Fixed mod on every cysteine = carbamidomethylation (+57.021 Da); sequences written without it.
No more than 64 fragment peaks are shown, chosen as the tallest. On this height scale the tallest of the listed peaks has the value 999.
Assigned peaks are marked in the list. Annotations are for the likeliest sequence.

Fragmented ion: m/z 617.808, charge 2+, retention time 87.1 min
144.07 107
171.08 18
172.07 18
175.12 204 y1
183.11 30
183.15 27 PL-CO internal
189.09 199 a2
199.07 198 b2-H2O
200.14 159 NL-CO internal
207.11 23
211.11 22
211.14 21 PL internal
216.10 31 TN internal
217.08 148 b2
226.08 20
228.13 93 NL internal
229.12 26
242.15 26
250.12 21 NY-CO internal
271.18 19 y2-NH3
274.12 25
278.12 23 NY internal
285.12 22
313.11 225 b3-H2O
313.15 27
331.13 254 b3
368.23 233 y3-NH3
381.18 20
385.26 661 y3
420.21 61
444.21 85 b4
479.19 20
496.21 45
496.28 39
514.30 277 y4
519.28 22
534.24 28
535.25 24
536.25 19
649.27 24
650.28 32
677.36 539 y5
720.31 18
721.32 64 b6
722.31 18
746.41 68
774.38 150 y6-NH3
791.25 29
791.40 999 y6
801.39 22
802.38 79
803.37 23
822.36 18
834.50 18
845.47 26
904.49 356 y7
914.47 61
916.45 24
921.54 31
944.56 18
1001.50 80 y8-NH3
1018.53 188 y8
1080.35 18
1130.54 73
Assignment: DTNLNYEPLR (99%)
Formula: C53H83N15O19
Theoretical neutral mass: 1233.5990 Da
Cleavages seen: 7 of 9
From protein: UDP-N-acetylmuramoylalanine--D-glutamate ligase (murD, Q6MIF8)
Position in protein: 370-379
Residues whose order the peaks leave open: D1-T2, P8-L9

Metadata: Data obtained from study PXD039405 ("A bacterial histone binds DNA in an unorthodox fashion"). Experimental condition: organism: Bdellovibrio bacteriovorus; material: cells; extract: whole cell extract; method: Q Exactive, HCD, 120 min gradient. Proteolytic enzyme: trypsin. Which fragmentation method? HCD.